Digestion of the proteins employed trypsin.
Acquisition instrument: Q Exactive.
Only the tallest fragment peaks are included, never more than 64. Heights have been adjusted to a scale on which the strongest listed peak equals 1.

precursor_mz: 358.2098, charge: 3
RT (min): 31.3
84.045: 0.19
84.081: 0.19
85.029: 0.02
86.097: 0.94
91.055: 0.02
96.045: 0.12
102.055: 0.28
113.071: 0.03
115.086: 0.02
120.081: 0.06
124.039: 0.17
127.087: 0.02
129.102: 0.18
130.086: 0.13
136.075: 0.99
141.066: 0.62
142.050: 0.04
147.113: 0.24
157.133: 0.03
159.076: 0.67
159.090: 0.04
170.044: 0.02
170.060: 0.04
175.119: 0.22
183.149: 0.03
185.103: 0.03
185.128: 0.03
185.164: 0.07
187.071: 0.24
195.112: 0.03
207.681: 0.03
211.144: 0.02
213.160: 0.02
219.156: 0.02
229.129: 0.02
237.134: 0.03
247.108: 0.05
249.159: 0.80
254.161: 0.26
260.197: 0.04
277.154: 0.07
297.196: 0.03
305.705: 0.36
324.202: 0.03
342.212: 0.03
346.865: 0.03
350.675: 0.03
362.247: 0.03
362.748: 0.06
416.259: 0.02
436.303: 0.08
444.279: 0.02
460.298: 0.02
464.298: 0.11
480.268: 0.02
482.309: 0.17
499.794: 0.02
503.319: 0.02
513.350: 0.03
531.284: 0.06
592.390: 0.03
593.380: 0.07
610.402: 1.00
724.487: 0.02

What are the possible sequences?
GEYIPRPIK [confident, 99%]

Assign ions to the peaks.
84.045 -> imm(E-H2O), 84.081 -> imm(K-NH3), 86.097 -> imm(L/I), 102.055 -> imm(E), 129.102 -> y1-H2O, 130.086 -> y1-NH3, 136.075 -> imm(Y), 147.113 -> y1, 159.076 -> a2, 183.149 -> internal-IP-CO, 187.071 -> b2, 211.144 -> internal-IP, 249.159 -> internal-YI-CO, 254.161 -> internal-PR, 260.197 -> y2, 277.154 -> internal-YI, 305.705 -> y5(2+), 362.247 -> y6(2+), 464.298 -> internal-IPRP, 513.350 -> y4, 593.380 -> y5-NH3, 610.402 -> y5

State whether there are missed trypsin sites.
None.

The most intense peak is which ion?
m/z 610.402 represents y5, namely the last 5 residues (PRPIK), charge 1+.